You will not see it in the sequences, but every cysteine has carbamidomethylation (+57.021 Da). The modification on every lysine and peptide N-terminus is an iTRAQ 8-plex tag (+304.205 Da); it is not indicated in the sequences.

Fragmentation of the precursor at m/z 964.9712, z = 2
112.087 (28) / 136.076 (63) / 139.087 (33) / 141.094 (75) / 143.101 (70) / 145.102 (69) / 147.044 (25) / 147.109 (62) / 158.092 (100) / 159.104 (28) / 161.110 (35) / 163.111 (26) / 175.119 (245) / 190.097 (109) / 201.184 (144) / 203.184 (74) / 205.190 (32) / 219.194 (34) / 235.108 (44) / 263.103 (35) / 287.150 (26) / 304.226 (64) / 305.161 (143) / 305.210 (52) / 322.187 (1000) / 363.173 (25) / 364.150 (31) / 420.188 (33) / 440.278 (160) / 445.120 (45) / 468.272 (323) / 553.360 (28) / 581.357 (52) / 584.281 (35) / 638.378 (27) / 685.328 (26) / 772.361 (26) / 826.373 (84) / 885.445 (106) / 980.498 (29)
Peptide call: YLGGSM[+15.9949]DLSTFDFR
Est. probability: 0.99
Elemental formula: C79[13C]7H129N20[15N]O27S
Theoretical neutral mass: 1927.9293 Da
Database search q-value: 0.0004
Explained peaks: 175.12 -> y1, 322.19 -> y2, 584.28 -> y4, 685.33 -> y5, 772.36 -> y6, 885.45 -> y7, 468.27 -> b1, 581.36 -> b2, 638.38 -> b3, 158.09 -> y1-NH3, 305.16 -> y2-NH3, 420.19 -> y3-NH3, 980.50 -> b7-CH4SO, 440.28 -> a1, 553.36 -> a2, 235.11 -> internal-FD-CO, 263.10 -> internal-FD, 364.15 -> internal-TFD, 112.09 -> R-NH3 immonium, 136.08 -> Y immonium, 305.21 -> tag ion

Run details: Species of origin: Rattus rattus. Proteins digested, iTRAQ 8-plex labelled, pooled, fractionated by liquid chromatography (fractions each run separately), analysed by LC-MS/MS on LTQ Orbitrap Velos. Sample details: material: INS-1E insulinoma cells; strain: INS-1E. The proteins had been digested by trypsin. Acquisition: HCD on LTQ Orbitrap Velos.